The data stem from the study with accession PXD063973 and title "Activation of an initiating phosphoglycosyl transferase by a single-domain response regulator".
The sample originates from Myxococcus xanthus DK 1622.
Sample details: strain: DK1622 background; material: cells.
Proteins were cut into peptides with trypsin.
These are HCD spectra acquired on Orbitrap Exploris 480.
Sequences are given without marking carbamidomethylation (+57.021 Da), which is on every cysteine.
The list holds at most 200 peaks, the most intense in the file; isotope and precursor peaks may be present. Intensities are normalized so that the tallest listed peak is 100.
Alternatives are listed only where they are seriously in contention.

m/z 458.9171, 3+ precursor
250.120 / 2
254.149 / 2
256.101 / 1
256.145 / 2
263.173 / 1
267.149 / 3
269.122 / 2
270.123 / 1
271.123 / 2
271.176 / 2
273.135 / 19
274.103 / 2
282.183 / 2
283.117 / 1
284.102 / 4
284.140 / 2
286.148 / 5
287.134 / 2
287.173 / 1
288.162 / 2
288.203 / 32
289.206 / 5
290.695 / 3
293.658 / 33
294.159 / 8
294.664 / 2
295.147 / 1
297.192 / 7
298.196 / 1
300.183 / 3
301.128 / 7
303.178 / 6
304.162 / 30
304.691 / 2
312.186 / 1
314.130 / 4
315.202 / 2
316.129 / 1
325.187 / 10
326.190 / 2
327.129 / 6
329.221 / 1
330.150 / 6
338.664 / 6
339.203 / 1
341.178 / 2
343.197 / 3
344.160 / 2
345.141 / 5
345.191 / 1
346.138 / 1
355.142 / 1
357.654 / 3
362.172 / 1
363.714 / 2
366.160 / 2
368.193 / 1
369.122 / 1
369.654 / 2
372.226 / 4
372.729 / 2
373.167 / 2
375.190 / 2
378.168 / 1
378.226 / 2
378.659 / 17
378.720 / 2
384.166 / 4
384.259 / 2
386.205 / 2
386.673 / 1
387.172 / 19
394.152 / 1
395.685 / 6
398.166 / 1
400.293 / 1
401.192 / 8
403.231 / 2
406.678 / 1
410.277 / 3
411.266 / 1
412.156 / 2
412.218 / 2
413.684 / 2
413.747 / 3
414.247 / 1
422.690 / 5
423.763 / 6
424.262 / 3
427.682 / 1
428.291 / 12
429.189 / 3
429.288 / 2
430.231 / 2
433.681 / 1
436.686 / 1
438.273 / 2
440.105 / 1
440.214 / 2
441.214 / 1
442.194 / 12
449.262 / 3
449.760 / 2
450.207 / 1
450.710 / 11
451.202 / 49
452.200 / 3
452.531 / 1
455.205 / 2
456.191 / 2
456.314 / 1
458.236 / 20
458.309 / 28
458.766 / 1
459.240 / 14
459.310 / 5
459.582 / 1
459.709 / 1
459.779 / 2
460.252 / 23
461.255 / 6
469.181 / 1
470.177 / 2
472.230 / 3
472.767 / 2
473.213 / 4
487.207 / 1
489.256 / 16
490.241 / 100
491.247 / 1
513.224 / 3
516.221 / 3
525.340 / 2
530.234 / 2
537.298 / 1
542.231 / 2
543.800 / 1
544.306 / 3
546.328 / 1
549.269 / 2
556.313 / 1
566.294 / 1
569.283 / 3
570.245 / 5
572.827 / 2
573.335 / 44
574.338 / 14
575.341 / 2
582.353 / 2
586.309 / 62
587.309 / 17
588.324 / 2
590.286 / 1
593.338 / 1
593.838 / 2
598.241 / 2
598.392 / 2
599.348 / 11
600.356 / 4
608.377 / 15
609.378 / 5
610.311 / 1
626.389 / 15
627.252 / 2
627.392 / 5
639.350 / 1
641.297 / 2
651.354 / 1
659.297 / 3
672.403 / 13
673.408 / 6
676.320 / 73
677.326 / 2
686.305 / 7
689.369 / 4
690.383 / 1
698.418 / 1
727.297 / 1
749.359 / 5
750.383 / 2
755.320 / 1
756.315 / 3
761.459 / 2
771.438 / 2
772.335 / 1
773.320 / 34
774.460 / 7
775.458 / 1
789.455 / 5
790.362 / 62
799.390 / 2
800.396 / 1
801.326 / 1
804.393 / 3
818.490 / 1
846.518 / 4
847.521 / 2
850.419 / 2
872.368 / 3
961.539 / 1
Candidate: VGGATYQVPVEVR - 0.65; alternatively VGGATYQVPVVER - 0.05
Neutral mass: 1373.729 Da
Peak assignments under the best match:
ion	m/z
y_3	403.231
y_5	599.348
y_5^2+	300.183
y_6	698.418
y_7^2+	413.747
b_5	386.205
b_6	549.269
y_9-NH3^2+	537.298
b_4-H2O	267.149
b_5-H2O	368.193
y_7^2+ isotope	414.247
y_5 isotope	600.356